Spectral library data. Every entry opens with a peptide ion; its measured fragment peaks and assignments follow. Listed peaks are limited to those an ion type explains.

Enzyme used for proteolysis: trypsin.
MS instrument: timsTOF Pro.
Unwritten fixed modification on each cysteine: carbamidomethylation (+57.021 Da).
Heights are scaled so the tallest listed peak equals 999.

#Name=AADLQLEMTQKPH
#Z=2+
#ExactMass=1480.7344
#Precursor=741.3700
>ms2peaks
253.1284/238 [y2]
258.1111/319 [b3]
381.2185/433 [y3]
489.2408/241 [internal-MTQK]
499.2451/498 [b5]
610.3252/438 [y5]
612.3328/581 [b6]
612.8135/274 [y10^2]
670.3357/292 [y11^2]
732.8547/268 [precursor-NH3^2]
870.4048/999 [y7]
983.4903/222 [y8]
1111.5377/482 [y9]
Estimated confidence: secure